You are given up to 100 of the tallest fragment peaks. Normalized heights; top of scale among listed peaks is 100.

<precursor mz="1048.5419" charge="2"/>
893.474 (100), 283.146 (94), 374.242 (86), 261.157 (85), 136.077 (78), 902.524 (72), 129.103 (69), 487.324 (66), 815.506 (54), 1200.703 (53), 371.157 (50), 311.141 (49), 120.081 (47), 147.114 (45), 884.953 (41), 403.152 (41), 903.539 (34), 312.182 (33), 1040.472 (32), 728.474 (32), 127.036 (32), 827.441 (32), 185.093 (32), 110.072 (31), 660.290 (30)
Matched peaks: 147.114: y1 | 261.157: y2 | 374.242: y3 | 487.324: y4 | 728.474: y6 | 815.506: y7 | 902.524: y8 | 1200.703: y11 | 893.474: y17^2 | 311.141: b2 | 129.103: y1-18 | 884.953: y17-17^2 | 283.146: a2 | 185.093: int PS | 371.157: int PSAD | 120.081: imm. F | 136.077: imm. Y
Assignment: YFPSADNTGQLSSLQILNK
Posterior probability: 0.99
Close rivals: none close
Modifications: none
Calculated mass: 2095.0586 Da
Explained intensity: 80%
Bond coverage: 9 of 18
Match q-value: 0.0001
Precursor neutral mass: 2095.069 Da
Residues whose order the peaks leave open: Y1-F2, P3-T8, G9-L11, L14-Q15

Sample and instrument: Sample organism: Saccharomyces cerevisiae. Experimental condition: material: mitochondria; genotype: wild type; method: Orbitrap Exploris 480, DDA positive mode. The sample was digested using trypsin. The peptide ions were fragmented by HCD.